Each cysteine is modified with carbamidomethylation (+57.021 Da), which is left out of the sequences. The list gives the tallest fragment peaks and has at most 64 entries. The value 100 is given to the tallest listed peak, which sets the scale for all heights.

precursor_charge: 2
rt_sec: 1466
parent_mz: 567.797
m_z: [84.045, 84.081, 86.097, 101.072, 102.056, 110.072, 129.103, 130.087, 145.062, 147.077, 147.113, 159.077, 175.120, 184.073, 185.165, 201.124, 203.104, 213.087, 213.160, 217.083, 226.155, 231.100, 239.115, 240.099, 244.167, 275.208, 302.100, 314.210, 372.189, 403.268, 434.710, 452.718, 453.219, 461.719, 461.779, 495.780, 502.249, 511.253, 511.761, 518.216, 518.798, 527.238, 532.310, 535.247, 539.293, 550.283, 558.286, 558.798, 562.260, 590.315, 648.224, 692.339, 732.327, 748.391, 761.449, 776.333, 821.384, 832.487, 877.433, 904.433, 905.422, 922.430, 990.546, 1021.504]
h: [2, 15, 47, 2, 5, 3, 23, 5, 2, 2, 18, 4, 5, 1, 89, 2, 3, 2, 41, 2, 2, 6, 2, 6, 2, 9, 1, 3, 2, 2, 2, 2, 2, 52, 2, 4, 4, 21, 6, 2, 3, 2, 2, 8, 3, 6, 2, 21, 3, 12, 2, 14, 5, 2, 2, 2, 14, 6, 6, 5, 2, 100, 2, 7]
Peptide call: LVTECEQKK
Assignment confidence: very strong
PTMs: only the fixed ones; Molecular formula: C47H83N13O17S; Backbone bonds with an ion: 8 of 8; Taxon: Homo sapiens; Residues the ladder does not order: none
Fragment matches: 147.113 = y1 +K | 275.208 = y2 +K | 403.268 = y3 +Q | 532.310 = y4 +E | 692.339 = y5 +C | 821.384 = y6 +E | 922.430 = y7 +T | 461.719 = y7++ | 1021.504 = y8 +V | 511.253 = y8++ | 213.160 = b2 +LV | 314.210 = b3 +T | 732.327 = b6 +ECE | 129.103 = y1-H2O | 130.087 = y1-NH3 | 452.718 = y7-H2O++ | 502.249 = y8-H2O++ | 185.165 = a2 | 201.124 = VT internal | 203.104 = TE-CO internal | 213.087 = TE-H2O internal | 231.100 = TE internal | 84.045 = imm E-H2O | 84.081 = imm K-NH3 | 86.097 = imm L/I | 101.072 = imm Q | 102.056 = imm E

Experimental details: Taxon: Homo sapiens. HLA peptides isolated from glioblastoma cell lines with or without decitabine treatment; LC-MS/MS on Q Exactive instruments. The sample: material: glioblastoma cell line cells. Method used for fragmentation: HCD.